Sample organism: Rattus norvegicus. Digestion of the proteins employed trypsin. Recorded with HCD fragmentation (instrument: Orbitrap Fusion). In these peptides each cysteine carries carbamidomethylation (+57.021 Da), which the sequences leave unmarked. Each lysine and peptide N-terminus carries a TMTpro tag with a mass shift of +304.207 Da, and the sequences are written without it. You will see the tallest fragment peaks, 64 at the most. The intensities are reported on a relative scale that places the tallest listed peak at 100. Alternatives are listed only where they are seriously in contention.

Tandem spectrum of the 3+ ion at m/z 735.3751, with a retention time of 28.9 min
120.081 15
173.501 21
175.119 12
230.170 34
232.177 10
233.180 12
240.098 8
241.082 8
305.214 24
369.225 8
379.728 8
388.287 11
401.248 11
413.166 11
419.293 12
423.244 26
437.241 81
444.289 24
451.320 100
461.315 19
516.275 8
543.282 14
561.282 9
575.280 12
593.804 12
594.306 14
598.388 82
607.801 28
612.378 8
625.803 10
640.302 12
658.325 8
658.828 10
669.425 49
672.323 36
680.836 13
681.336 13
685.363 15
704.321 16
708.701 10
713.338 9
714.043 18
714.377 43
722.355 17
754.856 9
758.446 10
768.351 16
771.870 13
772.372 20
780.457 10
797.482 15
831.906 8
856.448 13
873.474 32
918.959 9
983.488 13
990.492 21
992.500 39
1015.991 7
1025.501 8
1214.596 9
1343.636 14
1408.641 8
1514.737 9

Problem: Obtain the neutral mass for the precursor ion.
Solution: The m/z less the proton mass (1.00728), all multiplied by 3, is 2203.103 Da.

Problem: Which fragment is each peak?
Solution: y1 451.32, y2 598.39, y3 669.43, y4 797.48, b1 461.32, b4 758.45, b4 2+ 379.73, b5 873.47, b5 2+ 437.24, b7 2+ 575.28, b9 2+ 704.32, b10 2+ 768.35, y4-NH3 780.46, b3-NH3 612.38, b5-NH3 856.45, b8-CH4SO 1214.60, b9-CH4SO 1343.64, precursor-CH4SO 3+ 714.04, int PAED 413.17, immonium F 120.08, intact tag 305.21, precursor-CH4SO 3+ 13C 714.38

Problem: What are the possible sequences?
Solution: RPAEDM(+15.99)EEEQAFK
Match probability: 99%
Could also be: none

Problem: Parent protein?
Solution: Heterogeneous nuclear ribonucleoprotein K (Hnrnpk, P61980), residues 22 to 34 (not unique: other genes encoding it, 3).

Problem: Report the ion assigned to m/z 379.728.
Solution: The ion b4 2+ accounts for m/z 379.728: the first 4 residues (RPAE), charge 2+.

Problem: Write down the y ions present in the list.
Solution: y1, y2, y3 and y4.

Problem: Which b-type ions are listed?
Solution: b1, b4, b5, b7, b9 and b10.